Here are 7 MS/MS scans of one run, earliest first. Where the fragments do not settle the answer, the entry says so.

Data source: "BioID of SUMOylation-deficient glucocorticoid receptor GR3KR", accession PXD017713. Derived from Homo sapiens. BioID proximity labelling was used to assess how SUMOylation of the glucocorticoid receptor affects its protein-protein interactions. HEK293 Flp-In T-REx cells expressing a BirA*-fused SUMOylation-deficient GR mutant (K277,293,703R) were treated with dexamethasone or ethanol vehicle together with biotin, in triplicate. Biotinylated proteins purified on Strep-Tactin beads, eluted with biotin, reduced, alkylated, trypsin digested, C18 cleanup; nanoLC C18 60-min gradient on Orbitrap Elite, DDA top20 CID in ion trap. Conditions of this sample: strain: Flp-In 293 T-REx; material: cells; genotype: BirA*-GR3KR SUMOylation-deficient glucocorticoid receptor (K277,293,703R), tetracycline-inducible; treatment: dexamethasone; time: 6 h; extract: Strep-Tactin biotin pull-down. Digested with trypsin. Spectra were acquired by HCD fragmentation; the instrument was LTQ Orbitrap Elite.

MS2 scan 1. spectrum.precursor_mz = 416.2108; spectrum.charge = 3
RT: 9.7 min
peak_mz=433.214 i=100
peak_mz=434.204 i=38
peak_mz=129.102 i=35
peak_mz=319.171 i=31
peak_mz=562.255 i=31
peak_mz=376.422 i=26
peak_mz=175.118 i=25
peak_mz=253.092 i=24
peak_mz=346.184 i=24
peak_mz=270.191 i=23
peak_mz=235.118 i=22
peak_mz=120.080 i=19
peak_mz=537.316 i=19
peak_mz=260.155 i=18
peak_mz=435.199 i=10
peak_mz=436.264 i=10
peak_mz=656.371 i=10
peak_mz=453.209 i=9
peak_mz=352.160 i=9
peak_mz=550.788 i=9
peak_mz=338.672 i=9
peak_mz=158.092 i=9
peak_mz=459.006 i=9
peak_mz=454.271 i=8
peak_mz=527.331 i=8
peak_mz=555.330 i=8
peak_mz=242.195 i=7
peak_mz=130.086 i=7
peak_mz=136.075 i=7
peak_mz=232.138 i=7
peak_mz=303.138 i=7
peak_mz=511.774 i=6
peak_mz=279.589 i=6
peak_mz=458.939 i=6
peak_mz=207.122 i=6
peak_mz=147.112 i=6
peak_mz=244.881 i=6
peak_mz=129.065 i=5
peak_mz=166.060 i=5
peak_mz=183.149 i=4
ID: RLPSTEQDSGR picked at isotope +1
Reliability: secure, 99%
Modifications: none; Molecular formula: C49H84N18O20; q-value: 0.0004; From protein: Zinc finger protein 40 (HIVEP1, P15822)
Peak annotations: y4 at 434.204, y3 at 319.171, y5 at 562.255, y1 at 175.118, b2 at 270.191, b5-H2O at 537.316, b4-H2O at 436.264, y1-NH3 at 158.092, b4 at 454.271, a5 at 527.331, b5 at 555.330, a2 at 242.195, y2 at 232.138

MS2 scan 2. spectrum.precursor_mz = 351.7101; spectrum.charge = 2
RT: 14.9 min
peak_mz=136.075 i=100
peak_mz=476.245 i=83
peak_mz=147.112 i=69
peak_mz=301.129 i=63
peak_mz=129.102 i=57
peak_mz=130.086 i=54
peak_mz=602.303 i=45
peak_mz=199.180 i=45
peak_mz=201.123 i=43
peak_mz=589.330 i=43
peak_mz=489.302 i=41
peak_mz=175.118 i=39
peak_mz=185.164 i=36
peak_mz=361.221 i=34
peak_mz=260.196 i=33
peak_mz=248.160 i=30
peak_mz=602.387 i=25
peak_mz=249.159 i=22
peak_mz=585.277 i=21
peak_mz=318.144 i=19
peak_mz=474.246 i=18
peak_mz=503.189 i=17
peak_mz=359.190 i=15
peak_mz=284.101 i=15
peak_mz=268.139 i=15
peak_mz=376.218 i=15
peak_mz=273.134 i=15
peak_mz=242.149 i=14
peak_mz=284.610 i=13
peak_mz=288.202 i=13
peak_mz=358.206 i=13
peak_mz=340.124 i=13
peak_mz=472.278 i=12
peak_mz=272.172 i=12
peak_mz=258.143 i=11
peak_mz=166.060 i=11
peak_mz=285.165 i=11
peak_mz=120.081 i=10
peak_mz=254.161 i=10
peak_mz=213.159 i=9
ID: no peptide assigned

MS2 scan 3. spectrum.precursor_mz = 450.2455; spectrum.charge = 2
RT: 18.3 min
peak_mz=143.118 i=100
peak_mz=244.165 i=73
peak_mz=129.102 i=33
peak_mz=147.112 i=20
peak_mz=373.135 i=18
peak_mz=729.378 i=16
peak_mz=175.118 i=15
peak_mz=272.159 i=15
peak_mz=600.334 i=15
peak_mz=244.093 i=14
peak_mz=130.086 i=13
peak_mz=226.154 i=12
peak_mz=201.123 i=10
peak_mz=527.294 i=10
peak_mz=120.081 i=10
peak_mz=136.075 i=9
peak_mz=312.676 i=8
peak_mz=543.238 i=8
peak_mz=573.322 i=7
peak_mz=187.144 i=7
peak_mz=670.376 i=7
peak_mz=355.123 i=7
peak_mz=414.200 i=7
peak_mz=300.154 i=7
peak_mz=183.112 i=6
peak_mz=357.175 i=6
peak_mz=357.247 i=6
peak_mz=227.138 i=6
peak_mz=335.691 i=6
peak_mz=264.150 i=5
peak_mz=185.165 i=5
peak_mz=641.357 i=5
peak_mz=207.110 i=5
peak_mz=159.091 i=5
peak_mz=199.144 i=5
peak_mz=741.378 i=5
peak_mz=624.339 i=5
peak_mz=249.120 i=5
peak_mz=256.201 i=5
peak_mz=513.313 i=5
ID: [Carbamidomethyl]-LENEIPK
Reliability: probable, 90%
Modifications: carbamidomethylation on the N-terminus; Molecular formula: C39H66N10O14; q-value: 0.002; From protein: Transcriptional regulator Kaiso (ZBTB33, Q86T24)
Peak annotations: a1 at 143.118, y2 at 244.165, y1-H2O at 129.102, y1 at 147.112, int. ENE at 373.135, y6 at 729.378, a2 at 272.159, y5 at 600.334, int. EN at 244.093, y1-NH3 at 130.086, y2-H2O at 226.154, b4 at 543.238, int. ENE-H2O at 355.123, b3 at 414.200, b2 at 300.154, int. NEI at 357.175, y3 at 357.247, y2-NH3 at 227.138

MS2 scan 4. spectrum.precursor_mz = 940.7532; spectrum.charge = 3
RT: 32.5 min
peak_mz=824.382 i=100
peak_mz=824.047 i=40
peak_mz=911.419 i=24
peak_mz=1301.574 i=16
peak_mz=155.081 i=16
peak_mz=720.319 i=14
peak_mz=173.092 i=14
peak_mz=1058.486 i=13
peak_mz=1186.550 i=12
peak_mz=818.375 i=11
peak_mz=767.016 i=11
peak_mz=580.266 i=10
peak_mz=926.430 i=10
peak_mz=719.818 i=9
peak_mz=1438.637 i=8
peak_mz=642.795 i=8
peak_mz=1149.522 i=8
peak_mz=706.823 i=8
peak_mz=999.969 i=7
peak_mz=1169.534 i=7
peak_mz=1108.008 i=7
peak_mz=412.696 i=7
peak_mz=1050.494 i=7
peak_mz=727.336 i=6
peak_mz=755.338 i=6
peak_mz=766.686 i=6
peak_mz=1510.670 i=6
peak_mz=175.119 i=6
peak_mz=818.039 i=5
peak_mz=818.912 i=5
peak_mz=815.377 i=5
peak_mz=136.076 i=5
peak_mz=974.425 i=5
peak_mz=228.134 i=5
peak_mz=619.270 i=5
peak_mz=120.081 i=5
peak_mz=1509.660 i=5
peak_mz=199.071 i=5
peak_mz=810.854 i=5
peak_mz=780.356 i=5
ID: DSRPRPC[Carbamidomethyl]N[Deamidated]GEGAGGAYERAPGSQTDGR picked at isotope +1
Reliability: uncertain, 50%
Peak annotations: y7 at 720.319, y1 at 175.119, immonium Y at 136.076

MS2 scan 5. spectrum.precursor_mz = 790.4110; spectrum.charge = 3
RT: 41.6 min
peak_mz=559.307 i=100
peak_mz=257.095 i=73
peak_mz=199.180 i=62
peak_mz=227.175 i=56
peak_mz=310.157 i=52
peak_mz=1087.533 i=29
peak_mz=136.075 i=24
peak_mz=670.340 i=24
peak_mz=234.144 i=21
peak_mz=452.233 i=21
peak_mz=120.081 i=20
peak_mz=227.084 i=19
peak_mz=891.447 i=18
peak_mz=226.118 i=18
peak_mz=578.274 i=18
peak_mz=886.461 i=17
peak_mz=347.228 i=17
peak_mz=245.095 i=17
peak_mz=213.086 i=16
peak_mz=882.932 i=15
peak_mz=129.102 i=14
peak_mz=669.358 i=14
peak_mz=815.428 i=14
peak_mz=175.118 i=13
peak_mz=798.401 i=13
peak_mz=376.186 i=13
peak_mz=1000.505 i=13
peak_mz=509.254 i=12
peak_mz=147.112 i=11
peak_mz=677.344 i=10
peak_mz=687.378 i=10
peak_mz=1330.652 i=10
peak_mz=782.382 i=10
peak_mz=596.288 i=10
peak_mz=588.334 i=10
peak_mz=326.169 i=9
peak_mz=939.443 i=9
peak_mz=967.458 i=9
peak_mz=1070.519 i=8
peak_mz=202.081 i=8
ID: LLVDFPK[Biotin]GSVSNAQQPDLSK
Reliability: probable, 90%
Modifications: biotinylation on K7; Molecular formula: C105H169N27O33S; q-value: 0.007; From protein: Glucocorticoid receptor (NR3C1, P04150)
Peak annotations: y5 at 559.307, a2 at 199.180, b2 at 227.175, y10 at 1087.533, y6-NH3 at 670.340, y2 at 234.144, int. PK[Biotin] at 452.233, immonium F at 120.081, y15^2+ at 891.447, int. QP at 226.118, y8 at 886.461, y3 at 347.228, int. PD at 213.086, y15-NH3^2+ at 882.932, y1-H2O at 129.102, y6-H2O at 669.358, y7 at 815.428, y7-NH3 at 798.401, y9 at 1000.505, int. PK[Biotin]G at 509.254, y1 at 147.112, y13 at 1330.652, int. PK[Biotin]GSVS at 782.382, int. PK[Biotin]GS at 596.288, b5 at 588.334, int. PDL at 326.169, y10-NH3 at 1070.519, int. SN at 202.081

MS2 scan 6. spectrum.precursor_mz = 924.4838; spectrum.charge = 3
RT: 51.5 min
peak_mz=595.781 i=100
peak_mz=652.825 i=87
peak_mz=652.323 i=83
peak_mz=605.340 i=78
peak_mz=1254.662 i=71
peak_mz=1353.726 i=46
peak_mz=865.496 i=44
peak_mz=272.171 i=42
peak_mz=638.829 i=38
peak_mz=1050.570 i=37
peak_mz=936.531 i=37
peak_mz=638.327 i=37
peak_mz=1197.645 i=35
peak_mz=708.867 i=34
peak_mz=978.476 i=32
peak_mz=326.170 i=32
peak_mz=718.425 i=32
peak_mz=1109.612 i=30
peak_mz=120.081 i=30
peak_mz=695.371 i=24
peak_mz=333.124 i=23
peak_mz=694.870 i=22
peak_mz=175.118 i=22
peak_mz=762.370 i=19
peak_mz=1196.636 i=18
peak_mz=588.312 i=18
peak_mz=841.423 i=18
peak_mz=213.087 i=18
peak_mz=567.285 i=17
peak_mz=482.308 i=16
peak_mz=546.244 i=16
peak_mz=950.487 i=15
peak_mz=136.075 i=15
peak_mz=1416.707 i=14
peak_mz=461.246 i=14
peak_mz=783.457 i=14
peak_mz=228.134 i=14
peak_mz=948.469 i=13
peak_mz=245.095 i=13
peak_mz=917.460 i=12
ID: VSQLFHEHPDLIVGFNAFLPLGYR picked at isotope +2
Reliability: probable, 90%
Modifications: none; Molecular formula: C132H193N33O33; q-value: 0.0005; From protein: Paired amphipathic helix protein Sin3b (SIN3B, O75182)
Peak annotations: b10^2+ at 595.781, b11^2+ 13C at 652.825, b11^2+ at 652.323, y5 at 605.340, y11 at 1254.662, y12 at 1353.726, y7 at 865.496, y9 at 1050.570, y8 at 936.531, y10 at 1197.645, b12^2+ at 708.867, b8 at 978.476, int. PDL at 326.170, y6 at 718.425, immonium F at 120.081, y1 at 175.118, y5-NH3 at 588.312, b7 at 841.423, int. PD at 213.087, a8 at 950.487, immonium Y at 136.075, b16^2+ at 917.460

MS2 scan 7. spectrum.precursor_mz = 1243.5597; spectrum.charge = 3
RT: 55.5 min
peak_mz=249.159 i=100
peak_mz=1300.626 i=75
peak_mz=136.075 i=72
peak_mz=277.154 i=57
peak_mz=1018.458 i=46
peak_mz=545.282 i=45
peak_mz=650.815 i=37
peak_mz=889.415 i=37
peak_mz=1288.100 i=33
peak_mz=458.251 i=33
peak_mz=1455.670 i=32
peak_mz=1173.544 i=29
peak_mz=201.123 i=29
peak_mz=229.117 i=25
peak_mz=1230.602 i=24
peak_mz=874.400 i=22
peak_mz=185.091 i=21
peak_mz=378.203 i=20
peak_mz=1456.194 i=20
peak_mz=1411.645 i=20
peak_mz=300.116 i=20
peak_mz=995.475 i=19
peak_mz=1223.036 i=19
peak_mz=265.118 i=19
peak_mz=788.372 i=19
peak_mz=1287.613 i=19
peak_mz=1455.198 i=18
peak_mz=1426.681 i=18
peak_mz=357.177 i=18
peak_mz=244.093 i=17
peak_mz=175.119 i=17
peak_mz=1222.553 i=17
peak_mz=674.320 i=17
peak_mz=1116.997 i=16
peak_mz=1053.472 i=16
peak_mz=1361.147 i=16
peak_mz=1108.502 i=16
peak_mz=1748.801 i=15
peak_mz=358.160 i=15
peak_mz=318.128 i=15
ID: LYTTDQSTFDILQDLEFSSGS[Phospho]PGKETNESPWR
Reliability: favoured, 80%
Runners-up: LYTTDQSTFDILQDLEFS[Phospho]SGSPGKETNESPWR (outside chance, 10%); LYTTDQSTFDILQDLEFSS[Phospho]GSPGKETNESPWR (outside chance, 5%)
These differ only in where the modification sits.
From protein: Glucocorticoid receptor (NR3C1, P04150)
Peak annotations, assuming the first: a2 at 249.159, y11 at 1300.626, immonium Y at 136.075, b2 at 277.154, y8 at 1018.458, y4 at 545.282, y11^2+ at 650.815, y7 at 889.415, y3 at 458.251, y21-H3PO4^2+ at 1173.544, int. DI-CO at 201.123, int. DI at 229.117, y16-H3PO4^2+ at 874.400, int. SP at 185.091, b3 at 378.203, int. TTD-H2O at 300.116, y18-H3PO4^2+ at 995.475, int. YT at 265.118, y6 at 788.372, y23-H3PO4^2+ at 1287.613, y26-H3PO4^2+ at 1455.198, y13-H3PO4 at 1426.681, int. LQD at 357.177, int. DQ at 244.093, y1 at 175.119, y21^2+ at 1222.553, y5 at 674.320, y20-H3PO4^2+ at 1116.997, y24-H3PO4^2+ at 1361.147, int. DLE at 358.160, int. TTD at 318.128